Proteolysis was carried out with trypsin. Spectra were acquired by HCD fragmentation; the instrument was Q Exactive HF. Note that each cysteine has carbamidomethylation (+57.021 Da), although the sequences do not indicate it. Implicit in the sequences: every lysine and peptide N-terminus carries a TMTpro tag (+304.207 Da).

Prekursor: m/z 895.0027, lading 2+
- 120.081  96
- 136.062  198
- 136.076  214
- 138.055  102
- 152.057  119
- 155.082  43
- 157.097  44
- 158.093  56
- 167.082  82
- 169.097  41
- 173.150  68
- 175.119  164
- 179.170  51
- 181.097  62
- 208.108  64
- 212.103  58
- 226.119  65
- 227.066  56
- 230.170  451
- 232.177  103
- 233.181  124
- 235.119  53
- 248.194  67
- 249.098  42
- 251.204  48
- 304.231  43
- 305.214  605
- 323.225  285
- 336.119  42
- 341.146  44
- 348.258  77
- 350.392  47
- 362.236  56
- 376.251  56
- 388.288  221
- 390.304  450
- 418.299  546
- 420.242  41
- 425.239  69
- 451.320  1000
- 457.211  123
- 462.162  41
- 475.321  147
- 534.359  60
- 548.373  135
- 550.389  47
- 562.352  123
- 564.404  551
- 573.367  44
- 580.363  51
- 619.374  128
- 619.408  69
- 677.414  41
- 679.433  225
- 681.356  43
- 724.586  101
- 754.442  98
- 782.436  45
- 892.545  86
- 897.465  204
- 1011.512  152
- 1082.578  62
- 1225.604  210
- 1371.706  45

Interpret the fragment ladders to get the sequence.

The 2+ precursor ion, m/z 895.0027, has neutral mass 1787.991 Da.

y ladder from the C-terminus, baseline water + proton = 19.018:
y1 451.320: +432.302 = K(+304.21)
y2 564.404: +113.084 = L/I
y3 679.433: +115.029 = D
y5 892.545: +213.112 = a gap that could be G + R, or N + V
y 1371.706: +479.161 = a stretch that the mass alone does not identify
The whole peptide (MH+) lies 417.29 above the last y ion, matching L/I with the terminal +304.21

In the b series, reading runs from the N-terminus and begins at a proton (1.007):
b1 418.299: +417.292 = L/I with the terminal +304.21
b2 475.321: +57.022 = G
b3 562.352: +87.031 = S
b4 619.374: +57.022 = G
b5 782.436: +163.062 = Y
b6 897.465: +115.029 = D
b7 1011.512: +114.047 = N
b9 1225.604: +214.092 = a gap that could be D + V
How far from the last b ion to MH+ minus water? 545.38 = a gap that could be K(+304.21) + L/I

Between the cleavages of b 1011.512 and y 679.433, by the precursor mass: 99.06 = V

The matching peptide is IGSGYDNVDIK; 1787.991 Da is its calculated mass. Telling L from I takes more than these masses.

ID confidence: high, 99%
Fragment ions: 136.076 -> imm(Y); 305.214 -> intact tag; 336.119 -> int GYD; 390.304 -> a(1); 418.299 -> b(1); 451.320 -> y(1); 475.321 -> b(2); 534.359 -> a(3); 562.352 -> b(3); 564.404 -> y(2); 619.374 -> b(4); 679.433 -> y(3); 754.442 -> a(5); 782.436 -> b(5); 892.545 -> y(5); 897.465 -> b(6); 1011.512 -> b(7); 1225.604 -> b(9); 1371.706 -> y(10)